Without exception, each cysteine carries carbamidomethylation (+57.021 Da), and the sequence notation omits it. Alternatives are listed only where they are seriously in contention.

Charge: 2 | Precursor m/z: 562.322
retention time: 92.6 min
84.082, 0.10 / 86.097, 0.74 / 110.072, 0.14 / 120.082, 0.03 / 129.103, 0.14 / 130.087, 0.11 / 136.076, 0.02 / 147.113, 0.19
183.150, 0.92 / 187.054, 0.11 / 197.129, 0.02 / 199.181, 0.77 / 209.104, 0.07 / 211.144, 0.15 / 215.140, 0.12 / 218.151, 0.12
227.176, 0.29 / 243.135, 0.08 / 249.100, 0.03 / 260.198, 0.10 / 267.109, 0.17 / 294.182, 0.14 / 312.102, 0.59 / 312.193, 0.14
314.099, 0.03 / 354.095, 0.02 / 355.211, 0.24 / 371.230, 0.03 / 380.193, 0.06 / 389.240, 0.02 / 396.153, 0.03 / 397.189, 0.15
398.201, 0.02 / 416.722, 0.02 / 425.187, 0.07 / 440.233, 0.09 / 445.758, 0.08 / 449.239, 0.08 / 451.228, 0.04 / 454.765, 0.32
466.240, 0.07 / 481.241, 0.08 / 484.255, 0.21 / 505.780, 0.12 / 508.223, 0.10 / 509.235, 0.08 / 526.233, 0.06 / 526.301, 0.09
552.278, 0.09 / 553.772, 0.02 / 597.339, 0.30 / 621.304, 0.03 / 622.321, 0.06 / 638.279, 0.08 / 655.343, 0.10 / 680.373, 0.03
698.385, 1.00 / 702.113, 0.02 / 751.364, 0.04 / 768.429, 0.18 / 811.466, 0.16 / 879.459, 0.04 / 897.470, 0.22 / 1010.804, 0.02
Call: LLEIEHELK
Probability: 99%
Elemental formula: C51H86N12O16
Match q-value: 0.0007
Taxon: Helicobacter pylori
Order not fixed by the main ion series: none
Peak labels: a2 = 199.181 | immonium L/I = 86.097 | b2 = 227.176 | y7 = 897.470 | y1 = 147.113 | y6 = 768.429 | y1-H2O = 129.103 | immonium H = 110.072 | y8++ = 505.780 | y1-NH3 = 130.087 | immonium K-NH3 = 84.082 | y2 = 260.198 | y5 = 655.343 | y4 = 526.301 | y7-H2O++ = 440.233 | int(EIEH) = 509.235 | y7++ = 449.239 | int(IEH) = 380.193 | y7-H2O = 879.459 | int(EHE) = 396.153 | y3-H2O = 371.230 | y3 = 389.240

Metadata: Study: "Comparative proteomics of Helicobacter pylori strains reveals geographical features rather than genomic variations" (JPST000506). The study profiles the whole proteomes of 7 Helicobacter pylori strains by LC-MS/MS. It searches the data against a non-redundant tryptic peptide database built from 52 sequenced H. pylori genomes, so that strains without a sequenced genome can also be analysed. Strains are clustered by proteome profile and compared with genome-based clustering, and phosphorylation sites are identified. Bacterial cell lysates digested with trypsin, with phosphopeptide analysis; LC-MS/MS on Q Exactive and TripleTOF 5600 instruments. Sample details: organism: Helicobacter pylori. The protease used was trypsin.